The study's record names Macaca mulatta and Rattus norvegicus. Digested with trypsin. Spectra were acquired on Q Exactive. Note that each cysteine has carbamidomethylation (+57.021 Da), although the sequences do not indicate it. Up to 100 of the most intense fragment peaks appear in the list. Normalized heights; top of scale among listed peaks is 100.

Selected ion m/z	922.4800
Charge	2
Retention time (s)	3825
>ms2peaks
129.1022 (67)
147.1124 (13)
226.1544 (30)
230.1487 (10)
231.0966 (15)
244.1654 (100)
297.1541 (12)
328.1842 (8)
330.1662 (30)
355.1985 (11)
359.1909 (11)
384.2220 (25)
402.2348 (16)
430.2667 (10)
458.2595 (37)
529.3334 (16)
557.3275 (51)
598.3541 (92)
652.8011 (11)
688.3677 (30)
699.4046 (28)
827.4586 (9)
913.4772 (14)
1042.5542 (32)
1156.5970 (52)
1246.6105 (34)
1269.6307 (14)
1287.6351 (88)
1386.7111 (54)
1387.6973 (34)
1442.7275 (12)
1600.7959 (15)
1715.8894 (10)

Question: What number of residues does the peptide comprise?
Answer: 17 residues.

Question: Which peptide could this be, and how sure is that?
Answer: KTEVVMNSQQTPVGTPK
Estimated confidence: 0.99

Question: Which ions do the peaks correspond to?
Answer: 129.10 [y1-H2O+], 147.11 [y1+], 226.15 [y2-H2O+], 230.15 [b2+], 231.10 [internal TE], 244.17 [y2+], 328.18 [y3-NH3+], 330.17 [internal TEV], 355.20 [internal TPVG], 359.19 [b3+], 384.22 [y4-H2O+], 402.23 [y4+], 430.27 [a4+], 458.26 [b4+], 529.33 [a5+], 557.33 [b5+], 598.35 [y6+], 688.37 [b6+], 699.40 [y7+], 827.46 [y8+], 913.48 [prec-H2O++], 1042.55 [y10+], 1156.60 [y11+], 1246.61 [b11+], 1269.63 [y12-H2O+], 1287.64 [y12+], 1386.71 [y13+], 1442.73 [b13+], 1600.80 [b15+]

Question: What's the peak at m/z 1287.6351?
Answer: What appears at m/z 1287.6351 is y12+, namely the last 12 residues (MNSQQTPVGTPK), charge 1+.

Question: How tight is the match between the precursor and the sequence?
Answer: By calculation the m/z is 922.4828, which means an error of -3.0 ppm.